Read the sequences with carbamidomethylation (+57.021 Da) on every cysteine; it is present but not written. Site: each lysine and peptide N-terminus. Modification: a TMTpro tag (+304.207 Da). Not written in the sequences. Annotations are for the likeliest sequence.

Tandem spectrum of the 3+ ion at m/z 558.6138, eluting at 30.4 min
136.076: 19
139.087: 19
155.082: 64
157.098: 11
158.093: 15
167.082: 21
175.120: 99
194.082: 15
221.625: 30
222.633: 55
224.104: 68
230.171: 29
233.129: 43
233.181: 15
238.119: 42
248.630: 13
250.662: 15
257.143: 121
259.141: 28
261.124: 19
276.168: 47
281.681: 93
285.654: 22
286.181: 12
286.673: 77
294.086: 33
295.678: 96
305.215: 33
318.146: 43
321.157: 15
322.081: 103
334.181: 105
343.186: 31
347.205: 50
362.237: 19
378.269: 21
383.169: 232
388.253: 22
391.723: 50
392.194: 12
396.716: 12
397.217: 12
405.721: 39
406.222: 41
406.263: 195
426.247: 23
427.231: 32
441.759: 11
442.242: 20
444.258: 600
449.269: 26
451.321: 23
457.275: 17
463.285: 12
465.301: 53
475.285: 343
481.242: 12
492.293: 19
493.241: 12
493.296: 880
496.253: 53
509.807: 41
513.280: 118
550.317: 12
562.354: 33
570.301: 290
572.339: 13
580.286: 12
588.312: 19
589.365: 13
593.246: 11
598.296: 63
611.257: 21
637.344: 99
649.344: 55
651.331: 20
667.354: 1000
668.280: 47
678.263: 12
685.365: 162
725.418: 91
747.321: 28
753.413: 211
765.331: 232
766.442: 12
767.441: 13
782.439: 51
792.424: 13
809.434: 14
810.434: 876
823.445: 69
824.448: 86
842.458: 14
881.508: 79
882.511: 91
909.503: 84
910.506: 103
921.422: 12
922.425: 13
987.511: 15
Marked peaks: 136.076 is immonium Y, 155.082 is internal PG, 157.098 is internal GV, 158.093 is y1-NH3, 175.120 is y1, 222.633 is y4^2, 233.129 is internal PY-CO, 257.143 is y5-H3PO4^2, 259.141 is y2-NH3, 261.124 is internal PY, 276.168 is y2, 285.654 is y6-H3PO4^2, 305.215 is intact tag, 318.146 is internal PYG, 322.081 is internal PGS[+79.9663], 334.181 is y7-H3PO4^2, 347.205 is y3, 378.269 is a1, 383.169 is y7^2, 406.263 is b1, 426.247 is y4-H2O, 427.231 is y4-NH3, 444.258 is y4, 465.301 is a2, 475.285 is b2-H2O, 493.296 is b2, 513.280 is y5-H3PO4, 562.354 is a3, 570.301 is y6-H3PO4, 572.339 is b3-H2O, 593.246 is y5-H2O, 611.257 is y5, 667.354 is y7-H3PO4, 668.280 is y6, 725.418 is a4, 747.321 is y7-H2O, 753.413 is b4, 765.331 is y7, 782.439 is a5, 792.424 is b5-H2O, 810.434 is b5, 823.445 is y9-H3PO4, 881.508 is a6, 909.503 is b6, 921.422 is y9, 922.425 is y9 isotope
Proposed peptide: TSPYGVPGS[+79.9663]PATR [very strong, 99%]
Modified residues: phosphorylation on S9 | Formula: C64[13C]7H114N17[15N]2O25P | Cleavages seen: 11 of 12 | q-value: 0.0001 | Protein match: Potassium/sodium hyperpolarization-activated cyclic nucleotide-gated channel 2 (Hcn2, O88703) | Residues: 763-775 | Observed mass: 1672.820 Da

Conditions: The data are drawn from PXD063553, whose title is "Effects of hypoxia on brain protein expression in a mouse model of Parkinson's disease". Sample species: Mus musculus. The sample: strain: C57BL/6J; material: substantia nigra; extract: phosphopeptide enrichment (Fe-NTA); method: TMTpro multiplex, Orbitrap LC-MS/MS; mixed conditions: alpha-synuclein monomer or preformed fibril injection, normoxia (21% oxygen) or hypoxia (11% oxygen). Cleaved with trypsin. Spectra were acquired by HCD fragmentation.